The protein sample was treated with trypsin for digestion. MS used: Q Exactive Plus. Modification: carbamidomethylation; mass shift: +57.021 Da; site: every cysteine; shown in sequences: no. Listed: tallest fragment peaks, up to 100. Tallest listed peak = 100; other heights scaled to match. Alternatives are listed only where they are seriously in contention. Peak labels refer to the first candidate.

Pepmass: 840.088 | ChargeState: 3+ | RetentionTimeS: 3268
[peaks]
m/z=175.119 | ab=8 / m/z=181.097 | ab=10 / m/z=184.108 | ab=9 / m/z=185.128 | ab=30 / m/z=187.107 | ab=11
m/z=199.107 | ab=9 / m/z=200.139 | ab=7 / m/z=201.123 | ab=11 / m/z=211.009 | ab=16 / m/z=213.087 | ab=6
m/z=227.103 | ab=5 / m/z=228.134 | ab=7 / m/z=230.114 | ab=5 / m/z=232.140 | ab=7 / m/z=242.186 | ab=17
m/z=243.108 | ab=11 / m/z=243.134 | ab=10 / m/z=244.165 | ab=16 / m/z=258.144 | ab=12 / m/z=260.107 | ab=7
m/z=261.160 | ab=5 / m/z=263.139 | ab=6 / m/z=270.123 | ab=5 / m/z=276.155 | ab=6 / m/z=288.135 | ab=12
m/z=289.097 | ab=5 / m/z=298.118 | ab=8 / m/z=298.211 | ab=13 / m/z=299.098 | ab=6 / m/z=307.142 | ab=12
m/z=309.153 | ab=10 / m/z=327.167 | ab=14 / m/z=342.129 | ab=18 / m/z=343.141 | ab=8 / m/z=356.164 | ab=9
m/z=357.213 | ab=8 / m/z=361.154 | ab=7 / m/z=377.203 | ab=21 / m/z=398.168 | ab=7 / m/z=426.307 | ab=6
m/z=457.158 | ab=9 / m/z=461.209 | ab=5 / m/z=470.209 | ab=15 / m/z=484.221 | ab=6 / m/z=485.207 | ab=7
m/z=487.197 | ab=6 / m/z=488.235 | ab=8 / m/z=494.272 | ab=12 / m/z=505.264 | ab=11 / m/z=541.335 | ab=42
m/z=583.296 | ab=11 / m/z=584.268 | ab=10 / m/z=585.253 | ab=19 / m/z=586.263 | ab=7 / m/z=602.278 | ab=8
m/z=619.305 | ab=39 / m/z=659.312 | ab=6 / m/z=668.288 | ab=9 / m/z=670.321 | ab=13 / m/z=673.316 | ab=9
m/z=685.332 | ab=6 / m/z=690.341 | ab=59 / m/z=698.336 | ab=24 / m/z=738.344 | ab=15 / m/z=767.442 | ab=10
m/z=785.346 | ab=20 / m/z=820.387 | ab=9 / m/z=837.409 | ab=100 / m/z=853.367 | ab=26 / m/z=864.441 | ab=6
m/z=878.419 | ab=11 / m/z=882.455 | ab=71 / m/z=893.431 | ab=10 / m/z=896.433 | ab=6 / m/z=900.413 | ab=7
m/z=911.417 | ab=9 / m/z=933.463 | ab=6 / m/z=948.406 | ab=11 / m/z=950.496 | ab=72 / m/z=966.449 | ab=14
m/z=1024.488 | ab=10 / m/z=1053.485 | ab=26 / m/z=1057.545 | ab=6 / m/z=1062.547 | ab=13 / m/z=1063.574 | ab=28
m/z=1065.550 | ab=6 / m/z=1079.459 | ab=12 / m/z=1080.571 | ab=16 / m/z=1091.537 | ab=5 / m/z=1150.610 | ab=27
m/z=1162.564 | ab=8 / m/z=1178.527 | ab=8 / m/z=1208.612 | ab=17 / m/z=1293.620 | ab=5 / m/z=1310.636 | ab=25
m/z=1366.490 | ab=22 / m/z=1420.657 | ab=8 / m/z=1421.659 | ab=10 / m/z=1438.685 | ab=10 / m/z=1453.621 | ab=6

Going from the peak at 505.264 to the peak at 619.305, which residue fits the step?
Measured gap 114.041 versus residue mass 114.043: a match to asparagine (N).

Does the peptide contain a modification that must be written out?
No, there is none to report.

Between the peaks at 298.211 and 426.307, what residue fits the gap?
The difference is 128.096, which corresponds to lysine (K), residue mass 128.095.

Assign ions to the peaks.
837.409: y7+
950.496: y8+
882.455: b8+
690.341: y6+
541.335: b5+
619.305: y5+
185.128: b2+
1063.574: y9+
1150.610: y10+
1310.636: y11+
377.203: y3+
342.129: internal-DPE
242.186: internal-LK
1208.612: b11+
1080.571: b10+
327.167: internal-PTQ
1062.547: b10-H2O+
298.211: b3+
258.144: y2-H2O+
505.264: y4+
201.123: internal-SL
243.108: internal-NQ
181.097: internal-PT-H2O
309.153: internal-PTQ-H2O
1421.659: y12-NH3+
1438.685: y12+
457.158: internal-DPED
673.316: y6-NH3+
199.107: internal-PT
668.288: internal-PEDPTQ
820.387: y7-NH3+
602.278: y5-NH3+
488.235: y4-NH3+
357.213: internal-LKD
343.141: internal-CSL-H2O
361.154: internal-CSL
933.463: y8-NH3+
426.307: b4+
487.197: internal-PTQC
276.155: y2+
864.441: b8-H2O+
213.087: internal-DP
261.160: internal-LF
1293.620: y11-NH3+
227.103: internal-PE
230.114: internal-TQ
289.097: internal-QC

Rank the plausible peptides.
AILKDPEDPTQCSLLFANQTEK
P(correct): 99%
Could also be: none in contention

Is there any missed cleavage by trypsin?
Missed cleavages: 1; C-terminal to K4.